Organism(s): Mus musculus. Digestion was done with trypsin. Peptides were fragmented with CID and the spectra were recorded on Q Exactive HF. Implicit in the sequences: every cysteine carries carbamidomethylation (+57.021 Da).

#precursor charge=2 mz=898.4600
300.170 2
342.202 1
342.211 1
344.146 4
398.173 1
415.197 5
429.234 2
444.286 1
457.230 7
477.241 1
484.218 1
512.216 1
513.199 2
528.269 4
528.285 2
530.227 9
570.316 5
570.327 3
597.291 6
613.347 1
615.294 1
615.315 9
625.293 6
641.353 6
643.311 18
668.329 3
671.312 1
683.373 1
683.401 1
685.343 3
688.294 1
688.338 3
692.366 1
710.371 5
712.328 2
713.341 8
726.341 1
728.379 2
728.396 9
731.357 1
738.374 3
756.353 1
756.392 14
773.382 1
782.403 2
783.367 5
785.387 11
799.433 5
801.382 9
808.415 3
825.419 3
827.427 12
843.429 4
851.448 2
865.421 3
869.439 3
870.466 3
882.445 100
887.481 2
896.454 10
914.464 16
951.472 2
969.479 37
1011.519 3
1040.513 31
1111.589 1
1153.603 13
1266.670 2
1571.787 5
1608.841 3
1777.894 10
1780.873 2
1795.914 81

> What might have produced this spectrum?
WLDDLLASPPPNSGSAR (confidence 0.99)

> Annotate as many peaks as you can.
477.24,y5
688.34,y7
785.39,y8
882.45,y9
969.48,y10
1040.51,y11
1153.60,y12
1266.67,y13
300.17,b2
415.20,b3
530.23,b4
643.31,b5
756.39,b6
827.43,b7
914.46,b8
1011.52,b9
671.31,y7-NH3
865.42,y9-NH3
951.47,y10-H2O
512.22,b4-H2O
625.29,b5-H2O
738.37,b6-H2O
896.45,b8-H2O
615.32,a5
728.40,a6
799.43,a7
342.20,int DLL
344.15,int LDD
457.23,int LDDL

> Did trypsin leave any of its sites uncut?
Zero.

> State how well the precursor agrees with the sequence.
Against the calculated m/z of 898.4523, the error is +8.6 ppm.

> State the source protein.
182 kDa tankyrase-1-binding protein (Tnks1bp1, P58871), residues 685 to 701.